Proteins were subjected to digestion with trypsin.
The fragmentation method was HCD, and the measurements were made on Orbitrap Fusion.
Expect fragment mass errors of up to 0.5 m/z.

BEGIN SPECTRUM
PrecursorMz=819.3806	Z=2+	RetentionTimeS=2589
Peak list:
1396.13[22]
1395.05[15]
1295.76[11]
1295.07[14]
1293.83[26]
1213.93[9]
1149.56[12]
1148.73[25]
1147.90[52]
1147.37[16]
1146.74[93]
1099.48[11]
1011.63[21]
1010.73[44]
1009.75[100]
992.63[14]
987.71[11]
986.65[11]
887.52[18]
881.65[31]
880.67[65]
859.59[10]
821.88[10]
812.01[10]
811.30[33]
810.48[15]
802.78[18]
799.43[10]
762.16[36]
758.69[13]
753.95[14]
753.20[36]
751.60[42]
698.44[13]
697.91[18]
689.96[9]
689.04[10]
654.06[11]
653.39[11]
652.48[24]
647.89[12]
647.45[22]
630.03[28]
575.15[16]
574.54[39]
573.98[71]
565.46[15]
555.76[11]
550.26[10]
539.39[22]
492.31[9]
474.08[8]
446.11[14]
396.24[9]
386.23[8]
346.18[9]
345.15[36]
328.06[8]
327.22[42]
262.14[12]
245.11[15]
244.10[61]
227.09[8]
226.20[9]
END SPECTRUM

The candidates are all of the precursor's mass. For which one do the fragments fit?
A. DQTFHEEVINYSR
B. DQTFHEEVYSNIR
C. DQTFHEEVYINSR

Select A (DQTFHEEVINYSR).

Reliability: near certain
Fragment annotation: 539.39 -> y_4; 652.48 -> y_5; 751.60 -> y_6; 880.67 -> y_7; 1009.75 -> y_8; 1146.74 -> y_9; 573.98 -> y_9^2; 1293.83 -> y_10; 647.45 -> y_10^2; 697.91 -> y_11^2; 762.16 -> y_12^2; 244.10 -> b_2; 345.15 -> b_3; 492.31 -> b_4; 887.52 -> b_7; 986.65 -> b_8; 992.63 -> y_8-NH3; 753.20 -> y_12-H2O^2; 226.20 -> b_2-H2O; 327.22 -> b_3-H2O; 689.04 -> b_11^2 or y_11-H2O^2; 810.48 -> precursor-H2O^2; 653.39 -> y_5 M+1; 881.65 -> y_7 M+1; 1010.73 -> y_8 M+1